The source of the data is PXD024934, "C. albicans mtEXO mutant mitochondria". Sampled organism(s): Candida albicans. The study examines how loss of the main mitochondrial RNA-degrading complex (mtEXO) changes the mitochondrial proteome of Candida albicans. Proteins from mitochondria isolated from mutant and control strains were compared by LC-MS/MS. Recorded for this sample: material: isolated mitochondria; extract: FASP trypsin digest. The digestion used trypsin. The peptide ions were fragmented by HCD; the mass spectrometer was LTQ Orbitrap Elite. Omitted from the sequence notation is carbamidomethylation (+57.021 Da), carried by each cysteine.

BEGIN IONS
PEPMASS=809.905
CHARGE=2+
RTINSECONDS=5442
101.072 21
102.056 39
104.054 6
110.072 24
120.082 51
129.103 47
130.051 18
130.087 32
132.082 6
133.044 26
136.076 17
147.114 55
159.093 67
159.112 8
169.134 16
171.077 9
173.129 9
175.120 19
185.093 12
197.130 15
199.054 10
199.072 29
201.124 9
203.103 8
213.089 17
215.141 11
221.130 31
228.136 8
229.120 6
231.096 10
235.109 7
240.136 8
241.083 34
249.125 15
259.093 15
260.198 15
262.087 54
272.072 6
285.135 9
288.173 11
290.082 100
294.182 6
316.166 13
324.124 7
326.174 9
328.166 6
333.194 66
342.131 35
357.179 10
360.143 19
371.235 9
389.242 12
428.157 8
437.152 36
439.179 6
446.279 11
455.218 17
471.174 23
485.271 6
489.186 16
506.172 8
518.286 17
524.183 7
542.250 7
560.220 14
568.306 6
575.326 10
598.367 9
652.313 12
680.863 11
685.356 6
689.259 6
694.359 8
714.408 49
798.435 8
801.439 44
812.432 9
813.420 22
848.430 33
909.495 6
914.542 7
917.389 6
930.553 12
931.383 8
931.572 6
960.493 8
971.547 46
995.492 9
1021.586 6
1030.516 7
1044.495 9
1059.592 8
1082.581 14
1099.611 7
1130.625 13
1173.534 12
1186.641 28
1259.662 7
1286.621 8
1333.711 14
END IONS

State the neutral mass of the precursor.
1617.795 Da, where the mass equals 2 times (m/z − 1.00728).

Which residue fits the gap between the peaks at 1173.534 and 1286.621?
Observed 113.087, residue mass 113.084, matched to leucine or isoleucine (L/I).

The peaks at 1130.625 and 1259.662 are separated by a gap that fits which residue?
A residue mass of 129.043, that of glutamate (E), matches the observed gap of 129.037.

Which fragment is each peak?
147.11 is y1, 333.19 is y2, 446.28 is y3, 575.33 is y4, 930.55 is y7, 1059.59 is y8, 1130.63 is y9, 1259.66 is y10, 680.86 is y11 2+, 130.05 is b1, 259.09 is b2, 360.14 is b3, 489.19 is b4, 560.22 is b5, 689.26 is b6, 1044.50 is b9, 1173.53 is b10, 1286.62 is b11, 129.10 is y1-H2O, 130.09 is y1-NH3, 316.17 is y2-NH3, 241.08 is b2-H2O, 342.13 is b3-H2O, 471.17 is b4-H2O, 102.06 is a1, 231.10 is a2, 357.18 is int(NIE), 485.27 is int(EKNI), 159.09 is Imm-W

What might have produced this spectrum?
(+42.01)-SETEAEKNIEIWK (99%)